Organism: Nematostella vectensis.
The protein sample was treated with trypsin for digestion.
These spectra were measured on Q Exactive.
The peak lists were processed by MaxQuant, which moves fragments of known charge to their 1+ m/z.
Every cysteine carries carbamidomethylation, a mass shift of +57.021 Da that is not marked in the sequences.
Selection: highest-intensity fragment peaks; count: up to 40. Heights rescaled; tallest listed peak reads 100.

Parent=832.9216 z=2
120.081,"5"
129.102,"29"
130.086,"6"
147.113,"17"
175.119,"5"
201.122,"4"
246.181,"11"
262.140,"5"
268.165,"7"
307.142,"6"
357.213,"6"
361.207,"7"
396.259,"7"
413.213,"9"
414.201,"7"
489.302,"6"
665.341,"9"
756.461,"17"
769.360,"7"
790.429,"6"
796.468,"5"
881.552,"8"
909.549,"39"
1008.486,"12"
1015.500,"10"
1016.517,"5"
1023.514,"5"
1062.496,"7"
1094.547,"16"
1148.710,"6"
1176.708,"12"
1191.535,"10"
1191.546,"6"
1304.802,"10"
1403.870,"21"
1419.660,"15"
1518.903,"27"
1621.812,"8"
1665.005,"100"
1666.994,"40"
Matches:
1. FFVRDPANDEVEVK (confidence 0.90)
Modified residues: none; Calculated mass: 1663.8206 Da; Mass error: +4.8 ppm; Protein match: Uncharacterized protein (NEMVEDRAFT_v1g239955, A7RQE8); Position in protein: 488-501; Measured neutral mass: 1663.829 Da; Order taken from the database: F1-D5, P6-D9, V11-E12
Peaks accounted for:
y1	147.11
y2	246.18
b5	665.34
b9	1062.50
b10	1191.55
b12	1419.66
y1-H2O	129.10
y1-NH3	130.09
y3-H2O	357.21
Imm-F	120.08